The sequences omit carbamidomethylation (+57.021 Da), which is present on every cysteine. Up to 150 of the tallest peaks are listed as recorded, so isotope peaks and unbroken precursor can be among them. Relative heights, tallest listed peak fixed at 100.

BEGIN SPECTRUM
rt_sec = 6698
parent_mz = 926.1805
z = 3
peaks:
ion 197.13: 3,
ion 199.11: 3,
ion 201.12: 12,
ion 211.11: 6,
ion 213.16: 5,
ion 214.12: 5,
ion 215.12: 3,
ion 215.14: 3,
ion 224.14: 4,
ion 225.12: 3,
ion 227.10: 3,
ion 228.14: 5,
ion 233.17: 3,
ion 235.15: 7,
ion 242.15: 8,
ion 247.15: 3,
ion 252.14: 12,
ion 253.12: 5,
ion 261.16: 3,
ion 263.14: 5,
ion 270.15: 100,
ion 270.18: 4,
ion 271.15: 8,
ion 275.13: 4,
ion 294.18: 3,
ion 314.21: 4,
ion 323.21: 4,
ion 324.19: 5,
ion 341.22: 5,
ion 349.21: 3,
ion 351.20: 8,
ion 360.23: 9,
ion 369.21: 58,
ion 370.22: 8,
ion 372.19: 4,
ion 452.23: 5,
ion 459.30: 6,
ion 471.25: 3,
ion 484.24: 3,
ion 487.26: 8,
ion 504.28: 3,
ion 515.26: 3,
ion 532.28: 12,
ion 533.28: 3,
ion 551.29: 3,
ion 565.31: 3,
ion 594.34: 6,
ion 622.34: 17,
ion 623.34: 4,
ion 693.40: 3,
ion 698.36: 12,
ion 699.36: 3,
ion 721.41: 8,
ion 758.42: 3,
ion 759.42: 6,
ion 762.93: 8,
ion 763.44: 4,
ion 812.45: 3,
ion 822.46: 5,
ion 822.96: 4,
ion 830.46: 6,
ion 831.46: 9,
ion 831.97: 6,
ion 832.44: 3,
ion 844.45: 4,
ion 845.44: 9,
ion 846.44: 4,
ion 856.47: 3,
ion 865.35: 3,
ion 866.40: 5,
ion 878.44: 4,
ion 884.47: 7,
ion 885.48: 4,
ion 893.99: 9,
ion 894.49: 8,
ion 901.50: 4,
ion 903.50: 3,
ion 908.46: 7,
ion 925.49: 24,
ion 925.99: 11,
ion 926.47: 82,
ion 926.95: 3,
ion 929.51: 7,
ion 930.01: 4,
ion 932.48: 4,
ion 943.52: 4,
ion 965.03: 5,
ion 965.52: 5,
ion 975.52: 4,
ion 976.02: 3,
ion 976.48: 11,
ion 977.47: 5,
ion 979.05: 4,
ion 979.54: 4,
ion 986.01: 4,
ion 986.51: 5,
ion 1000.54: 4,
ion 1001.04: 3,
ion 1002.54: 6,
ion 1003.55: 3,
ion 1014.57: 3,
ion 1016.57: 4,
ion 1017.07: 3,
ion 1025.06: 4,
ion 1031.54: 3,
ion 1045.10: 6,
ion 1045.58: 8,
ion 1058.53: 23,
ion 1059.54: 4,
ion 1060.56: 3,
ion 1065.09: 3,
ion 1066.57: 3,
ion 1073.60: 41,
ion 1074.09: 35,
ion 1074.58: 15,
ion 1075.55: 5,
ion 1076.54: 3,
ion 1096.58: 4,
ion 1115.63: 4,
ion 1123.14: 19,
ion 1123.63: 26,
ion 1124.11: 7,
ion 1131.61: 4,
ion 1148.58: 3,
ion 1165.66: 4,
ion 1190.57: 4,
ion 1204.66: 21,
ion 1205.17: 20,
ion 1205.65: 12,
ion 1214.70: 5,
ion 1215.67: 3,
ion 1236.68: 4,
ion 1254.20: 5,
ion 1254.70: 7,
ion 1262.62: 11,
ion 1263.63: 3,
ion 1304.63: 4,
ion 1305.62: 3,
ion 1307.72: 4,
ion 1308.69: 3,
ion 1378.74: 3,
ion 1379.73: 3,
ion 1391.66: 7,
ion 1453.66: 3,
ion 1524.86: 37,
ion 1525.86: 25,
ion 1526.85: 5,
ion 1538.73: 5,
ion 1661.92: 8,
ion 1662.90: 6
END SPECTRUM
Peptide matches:
  (+42.01)-LNVYVGGGSLIHPNVVLTAAHYVAAAK: 75%
  something unlisted: 25%
Interpreted peaks: internal LT-H2O (197.13), y_2-NH3 (201.12), internal VL (213.16), internal NV (214.12), internal LT (215.14), internal VY-CO (235.15), a_2 (242.15), b_2-H2O (252.14), b_2-NH3 (253.12), internal VY (263.14), b_2 (270.15), internal SLI (314.21), a_3 (341.22), b_3-H2O (351.20), y_4 (360.23), b_3 (369.21), b_3 isotope (370.22), y_5 (459.30), a_4 (504.28), b_4-NH3 (515.26), b_4 (532.28), b_4 isotope (533.28), y_7 (759.42), y_15++ (762.93), b_16-H2O++ (822.46), b_16-H2O++ isotope (822.96), y_8 (830.46), b_16++ (831.46), b_16++ isotope (831.97), y_9-NH3 (884.47), y_9-NH3 isotope (885.48), y_9 (901.50), b_18-H2O++ (929.51), b_18-H2O++ isotope (930.01), b_19-H2O++ (965.03), b_19-H2O++ isotope (965.52), y_19-H2O++ (979.05), y_19-H2O++ isotope (979.54), b_20-H2O++ (1000.54), b_20-H2O++ isotope (1001.04), b_10 (1002.54), y_20++ (1016.57), y_20++ isotope (1017.07), y_21++ (1045.10), y_22-NH3++ (1065.09), y_22++ (1073.60), b_11 (1115.63), y_23++ (1123.14), y_23++ isotope (1123.63), y_24++ (1204.66), y_24++ isotope (1205.17), y_12 (1214.70), y_25++ (1254.20), y_25++ isotope (1254.70), y_15 (1524.86), y_15 isotope (1525.86), y_15 2nd isotope (1526.85), b_16 (1661.92)

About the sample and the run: The analysed material came from Bombyx mori. For digestion, trypsin was used. The instrument in this experiment was Orbitrap Exploris 480; ions were fragmented by HCD.